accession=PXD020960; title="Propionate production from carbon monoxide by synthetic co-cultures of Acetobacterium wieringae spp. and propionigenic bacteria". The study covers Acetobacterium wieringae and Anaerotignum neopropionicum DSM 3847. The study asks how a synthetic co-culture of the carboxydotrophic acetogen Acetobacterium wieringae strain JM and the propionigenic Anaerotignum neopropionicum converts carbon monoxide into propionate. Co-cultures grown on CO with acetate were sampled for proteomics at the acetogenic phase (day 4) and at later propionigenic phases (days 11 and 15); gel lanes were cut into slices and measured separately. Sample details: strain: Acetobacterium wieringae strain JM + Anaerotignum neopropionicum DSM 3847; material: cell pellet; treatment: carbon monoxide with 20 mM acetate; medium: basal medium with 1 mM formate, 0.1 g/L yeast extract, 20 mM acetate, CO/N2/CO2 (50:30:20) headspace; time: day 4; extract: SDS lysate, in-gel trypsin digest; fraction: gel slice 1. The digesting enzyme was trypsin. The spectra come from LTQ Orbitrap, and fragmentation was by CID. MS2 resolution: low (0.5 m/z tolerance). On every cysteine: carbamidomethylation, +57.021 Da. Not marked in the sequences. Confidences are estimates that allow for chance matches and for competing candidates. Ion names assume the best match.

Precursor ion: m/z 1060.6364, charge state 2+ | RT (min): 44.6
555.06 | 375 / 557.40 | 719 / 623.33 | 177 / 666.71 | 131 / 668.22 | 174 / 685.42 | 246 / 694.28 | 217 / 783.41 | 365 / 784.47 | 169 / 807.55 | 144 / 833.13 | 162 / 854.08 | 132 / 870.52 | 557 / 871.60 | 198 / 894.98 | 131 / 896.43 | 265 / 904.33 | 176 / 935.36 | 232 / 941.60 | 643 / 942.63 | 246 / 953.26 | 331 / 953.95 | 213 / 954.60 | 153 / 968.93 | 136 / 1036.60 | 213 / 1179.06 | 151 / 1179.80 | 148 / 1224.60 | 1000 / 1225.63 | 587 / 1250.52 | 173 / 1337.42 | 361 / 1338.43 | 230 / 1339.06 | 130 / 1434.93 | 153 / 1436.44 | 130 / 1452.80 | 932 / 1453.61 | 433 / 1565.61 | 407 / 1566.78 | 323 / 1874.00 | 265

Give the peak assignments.
555.06 b6
557.40 y5
668.22 b7
685.42 y6
783.41 b8
784.47 b8 isotope
833.13 y16²⁺
870.52 y8
871.60 y8 isotope
894.98 y18-H2O²⁺
896.43 b9
904.33 y18²⁺
935.36 b10-H2O
941.60 y9
942.63 y9 isotope
953.26 b10
968.93 y19²⁺
1036.60 y10-H2O
1179.80 b12
1224.60 y12
1225.63 y12 isotope
1250.52 b13
1434.93 y14-H2O
1452.80 y14
1453.61 y14 isotope
1565.61 y15
1566.78 y15 isotope

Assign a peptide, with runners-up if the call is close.
1. ALEAAVIDLGIIAGQKPVITK	99%